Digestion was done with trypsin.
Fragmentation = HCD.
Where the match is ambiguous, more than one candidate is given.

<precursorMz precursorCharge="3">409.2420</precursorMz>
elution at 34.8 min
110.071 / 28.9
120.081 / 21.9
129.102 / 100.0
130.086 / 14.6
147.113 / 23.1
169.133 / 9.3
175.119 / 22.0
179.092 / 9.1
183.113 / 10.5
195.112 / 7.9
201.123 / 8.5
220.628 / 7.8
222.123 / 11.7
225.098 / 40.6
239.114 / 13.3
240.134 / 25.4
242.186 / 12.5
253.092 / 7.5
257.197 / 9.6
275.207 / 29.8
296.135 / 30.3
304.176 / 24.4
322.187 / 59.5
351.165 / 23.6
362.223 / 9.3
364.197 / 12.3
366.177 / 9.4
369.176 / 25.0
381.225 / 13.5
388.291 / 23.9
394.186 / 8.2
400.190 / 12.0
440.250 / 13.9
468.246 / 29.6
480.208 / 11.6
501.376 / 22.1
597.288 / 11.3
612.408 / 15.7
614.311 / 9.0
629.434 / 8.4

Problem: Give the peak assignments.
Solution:
147.113	y1 +K
275.207	y2 +K
388.291	y3 +I
501.376	y4 +L
629.434	y5 +Q
240.134	b2 +[Gln->pyro-Glu]-QK
369.176	b3 +E
468.246	b4 +V
597.288	b5 +E
129.102	y1-H2O
130.086	y1-NH3
257.197	y2-H2O
612.408	y5-NH3
222.123	b2-H2O
351.165	b3-H2O
440.250	a4

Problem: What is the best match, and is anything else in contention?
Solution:
* [Gln->pyro-Glu]-QKEVEQLIKK | confident, 99%

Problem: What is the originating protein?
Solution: Proteasome subunit alpha type-4 (PSMA4, P25789), residues 230 to 239.

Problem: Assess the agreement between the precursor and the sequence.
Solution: With a calculated m/z of 409.2432, the error comes to -2.9 ppm.

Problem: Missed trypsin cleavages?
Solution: Cleavage was missed after K2 and K9, for a total of 2.

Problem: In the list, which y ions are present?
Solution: y1, y2, y3, y4 and y5.